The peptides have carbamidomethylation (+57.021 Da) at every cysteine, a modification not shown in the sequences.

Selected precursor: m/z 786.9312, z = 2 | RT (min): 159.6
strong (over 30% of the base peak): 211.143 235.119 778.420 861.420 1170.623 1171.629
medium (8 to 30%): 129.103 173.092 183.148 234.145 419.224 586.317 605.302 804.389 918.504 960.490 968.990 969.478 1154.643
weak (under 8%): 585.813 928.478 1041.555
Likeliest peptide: RMQEALAQLLGQSK
Certainty: probable, 90%
Modified residues: none
Chemical formula: C66H117N21O21S
Calculated mass: 1571.8454 Da
Error: +1.6 ppm
Bond coverage: 4 of 13
Taxon: Pseudomonas putida
Fragment matches: 129.103: y1-H2O; 234.145: y2; 419.224: y4; 778.420: precursor-NH3^2; 928.478: b8; 1041.555: b9; 1154.643: b10

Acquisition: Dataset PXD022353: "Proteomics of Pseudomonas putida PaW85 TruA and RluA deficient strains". Biological source: Pseudomonas putida KT2440. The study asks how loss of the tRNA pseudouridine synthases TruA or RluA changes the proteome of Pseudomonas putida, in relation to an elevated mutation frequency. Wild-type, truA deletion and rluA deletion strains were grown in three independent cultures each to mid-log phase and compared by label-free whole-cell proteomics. Experimental condition: strain: PaW85 (KT2440 isogenic); material: whole cells; genotype: truA deletion; medium: M9 glucose + casamino acids; time: mid-log phase. The peptides result from digestion with trypsin. Measurements were performed with LTQ Orbitrap XL as the instrument.